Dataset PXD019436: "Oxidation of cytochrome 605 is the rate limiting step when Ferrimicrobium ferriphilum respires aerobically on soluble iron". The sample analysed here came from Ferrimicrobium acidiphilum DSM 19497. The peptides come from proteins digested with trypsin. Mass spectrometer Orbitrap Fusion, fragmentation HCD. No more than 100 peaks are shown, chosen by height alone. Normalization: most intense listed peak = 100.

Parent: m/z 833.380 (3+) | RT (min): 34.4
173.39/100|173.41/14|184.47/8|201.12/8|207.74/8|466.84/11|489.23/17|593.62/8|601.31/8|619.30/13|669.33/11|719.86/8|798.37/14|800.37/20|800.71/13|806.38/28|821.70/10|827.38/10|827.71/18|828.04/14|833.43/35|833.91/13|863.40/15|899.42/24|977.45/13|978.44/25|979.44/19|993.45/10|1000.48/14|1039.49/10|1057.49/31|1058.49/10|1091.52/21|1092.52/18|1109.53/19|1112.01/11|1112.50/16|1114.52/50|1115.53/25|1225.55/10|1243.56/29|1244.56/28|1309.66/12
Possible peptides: {"QFGPDHVVDLM(ox)EGGTTQ(deam)LDYMK": 0.85}
PTMs: oxidation on M11 and deamidation on Q17; Formula: C108H164N26O38S2; Calculated mass: 2497.1141 Da; Intensity explained: 57%; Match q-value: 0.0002; From protein: Leucine-binding protein domain-containing protein (FEAC_21700, A0A0D8FSZ8); Protein positions: 138-159; Species: Ferrimicrobium acidiphilum
Annotated peaks: 489.23: b(9)-H2O++, 619.30: b(11)-H2O++, 669.33: y(5), 798.37: y(6), 800.37: b(15)++, 827.38: precursor-H2O+++, 827.71: precursor-NH3+++, 863.40: b(8)-NH3, 899.42: y(7), 977.45: y(17)++, 978.44: b(9)-NH3, 979.44: b(9)-NH3 13C, 1000.48: y(8), 1039.49: y(9)-H2O, 1057.49: y(9), 1058.49: y(9) 13C, 1091.52: b(10)-NH3, 1092.52: b(10)-NH3 13C, 1112.01: y(20)++, 1114.52: y(10), 1115.53: y(10) 13C, 1225.55: y(11)-H2O, 1243.56: y(11), 1244.56: y(11) 13C